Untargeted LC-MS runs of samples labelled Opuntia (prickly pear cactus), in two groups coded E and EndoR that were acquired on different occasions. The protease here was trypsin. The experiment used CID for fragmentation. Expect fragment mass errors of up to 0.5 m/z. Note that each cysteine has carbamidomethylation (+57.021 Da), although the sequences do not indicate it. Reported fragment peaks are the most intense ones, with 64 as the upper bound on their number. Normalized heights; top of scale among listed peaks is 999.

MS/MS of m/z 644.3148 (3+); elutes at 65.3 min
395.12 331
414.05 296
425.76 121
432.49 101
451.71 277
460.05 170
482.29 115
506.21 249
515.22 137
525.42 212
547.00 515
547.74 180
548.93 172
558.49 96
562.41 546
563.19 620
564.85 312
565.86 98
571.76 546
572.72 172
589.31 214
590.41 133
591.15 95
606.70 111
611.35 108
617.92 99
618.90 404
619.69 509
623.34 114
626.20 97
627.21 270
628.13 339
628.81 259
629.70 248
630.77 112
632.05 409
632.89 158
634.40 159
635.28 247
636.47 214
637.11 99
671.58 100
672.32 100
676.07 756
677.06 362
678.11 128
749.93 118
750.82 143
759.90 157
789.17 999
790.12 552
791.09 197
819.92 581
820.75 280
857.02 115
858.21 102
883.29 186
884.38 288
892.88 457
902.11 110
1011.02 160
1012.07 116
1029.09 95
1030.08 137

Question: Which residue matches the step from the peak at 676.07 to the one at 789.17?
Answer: The interval measures 113.10 and matches leucine or isoleucine (L/I), residue mass 113.08.

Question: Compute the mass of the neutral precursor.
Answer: Using (m/z − 1.00728) × 3, the mass is 1929.923 Da.

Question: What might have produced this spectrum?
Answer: EYPNSYQFIIDM[+15.9949]PGLK
Probability correct: 99%

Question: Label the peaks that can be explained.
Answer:
- y7^2+, 395.12
- y4, 414.05
- y8^2+, 451.71
- b8^2+, 515.22
- y9^2+, 525.42
- b9^2+, 571.76
- y10^2+, 589.31
- b5, 591.15
- b10^2+, 628.13
- y6, 676.07
- y6 M+1, 677.06
- y7, 789.17
- y7 M+1, 790.12
- y14^2+, 819.92
- b15^2+, 892.88